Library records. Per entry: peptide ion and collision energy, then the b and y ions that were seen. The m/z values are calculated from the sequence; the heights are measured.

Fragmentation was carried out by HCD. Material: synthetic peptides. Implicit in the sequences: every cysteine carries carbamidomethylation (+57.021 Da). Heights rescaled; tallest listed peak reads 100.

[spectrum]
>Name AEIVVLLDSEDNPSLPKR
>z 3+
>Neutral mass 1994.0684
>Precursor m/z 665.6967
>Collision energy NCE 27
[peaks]
175.119 8.5 (y1)
201.087 55.2 (b2)
314.171 49.3 (b3)
349.221 2.0 (y6++)
400.267 25.6 (y3)
413.239 28.8 (b4)
463.756 2.1 (y8++)
512.308 14.7 (b5)
571.794 14.4 (y10++)
600.383 2.9 (y5)
625.392 8.3 (b6)
629.307 35.7 (y11++)
685.849 65.0 (y12++)
697.436 13.9 (y6)
742.391 75.1 (y13++)
791.925 100.0 (y14++)
811.478 7.9 (y7)
841.460 80.0 (y15++)
898.002 41.5 (y16++)
926.505 5.1 (y8)
1142.580 4.2 (y10)
1257.607 7.4 (y11)
1370.691 2.8 (y12)

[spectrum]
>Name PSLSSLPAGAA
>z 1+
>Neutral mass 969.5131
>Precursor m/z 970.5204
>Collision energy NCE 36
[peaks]
161.092 3.7 (y2)
185.092 74.8 (b2)
218.114 9.3 (y3)
289.151 11.4 (y4)
298.176 56.0 (b3)
385.208 41.9 (b4)
386.203 100.0 (y5)
472.240 18.5 (b5)
499.287 11.2 (y6)
585.324 6.3 (b6)

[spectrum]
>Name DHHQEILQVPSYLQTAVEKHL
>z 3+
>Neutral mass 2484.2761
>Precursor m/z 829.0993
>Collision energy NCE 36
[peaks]
132.102 7.3 (y1)
253.093 23.4 (b2)
269.161 87.8 (y2)
324.130 22.1 (b5++)
380.672 46.2 (b6++)
390.152 32.4 (b3)
397.256 22.0 (y3)
399.229 9.0 (y7++)
437.214 36.2 (b7++)
501.244 72.1 (b8++)
518.211 22.1 (b4)
526.298 22.0 (y4)
550.778 24.1 (b9++)
625.367 15.3 (y5)
647.253 78.2 (b5)
693.375 21.8 (y12++)
696.404 16.0 (y6)
760.337 100.0 (b6)
797.452 29.0 (y7)
873.421 72.7 (b7)
925.510 16.0 (y8)
1001.480 59.7 (b8)
1038.594 14.9 (y9)
1100.548 39.5 (b9)
1201.658 5.0 (y10)
1288.690 6.0 (y11)
1385.742 18.5 (y12)

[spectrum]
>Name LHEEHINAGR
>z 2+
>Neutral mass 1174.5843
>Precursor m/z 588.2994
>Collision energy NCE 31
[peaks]
175.119 7.6 (y1)
251.150 55.5 (b2)
334.185 7.0 (y6++)
380.193 22.5 (b3)
417.220 16.4 (y4)
463.228 8.2 (y8++)
530.305 9.5 (y5)
531.757 100.0 (y9++)
667.363 19.4 (y6)
796.406 43.3 (y7)
925.449 87.1 (y8)